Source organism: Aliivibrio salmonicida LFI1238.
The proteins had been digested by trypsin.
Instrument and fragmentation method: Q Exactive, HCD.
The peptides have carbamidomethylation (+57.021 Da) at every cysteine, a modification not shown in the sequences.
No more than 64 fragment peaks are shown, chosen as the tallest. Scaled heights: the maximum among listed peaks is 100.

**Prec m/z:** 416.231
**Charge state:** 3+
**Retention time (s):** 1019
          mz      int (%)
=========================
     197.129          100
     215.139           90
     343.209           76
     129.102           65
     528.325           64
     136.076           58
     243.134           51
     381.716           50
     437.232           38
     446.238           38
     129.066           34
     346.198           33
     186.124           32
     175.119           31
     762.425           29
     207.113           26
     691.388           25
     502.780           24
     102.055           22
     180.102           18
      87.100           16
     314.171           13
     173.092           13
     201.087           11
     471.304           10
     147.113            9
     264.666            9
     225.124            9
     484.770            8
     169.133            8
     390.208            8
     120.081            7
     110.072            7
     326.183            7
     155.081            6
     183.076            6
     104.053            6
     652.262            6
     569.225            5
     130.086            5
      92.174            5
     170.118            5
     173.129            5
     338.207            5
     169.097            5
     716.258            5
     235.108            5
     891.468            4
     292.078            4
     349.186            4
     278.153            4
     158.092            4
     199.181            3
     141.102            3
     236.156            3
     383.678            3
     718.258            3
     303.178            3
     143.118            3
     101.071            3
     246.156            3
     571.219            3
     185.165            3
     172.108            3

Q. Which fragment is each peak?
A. 175.119 (y1 +R), 246.156 (y2 +A), 343.209 (y3 +P), 172.108 (y3^2+), 471.304 (y4 +K), 236.156 (y4^2+), 528.325 (y5 +G), 264.666 (y5^2+), 691.388 (y6 +Y), 346.198 (y6^2+), 762.425 (y7 +A), 381.716 (y7^2+), 891.468 (y8 +E), 446.238 (y8^2+), 502.780 (y9^2+ +L), 243.134 (b2 +EI), 158.092 (y1-17), 326.183 (y3-17), 437.232 (y8-18^2+), 225.124 (b2-18), 338.207 (b3-18), 102.055 (a1), 215.139 (a2), 141.102 (int(PA-28)), 169.097 (int(PA)), 173.092 (int(EA-28)), 183.076 (int(EA-18)), 186.124 (int(GK)), 201.087 (int(EA)), 207.113 (int(AY-28)), 235.108 (int(AY)), 314.171 (int(LEA)), 349.186 (int(YGK)), 136.076 (imm(Y))

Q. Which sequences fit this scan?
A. EILEAYGKPAR
Probability correct: 0.99
Other contenders: none close

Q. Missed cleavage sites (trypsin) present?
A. No missed sites.

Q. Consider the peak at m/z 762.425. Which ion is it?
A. The signal at m/z 762.425 is annotated y7: the last 7 residues (AYGKPAR), charge 1+.

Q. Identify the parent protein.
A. Lipopolysaccharide export system protein LptA (lptA, B6EMA4), residues 77 to 87.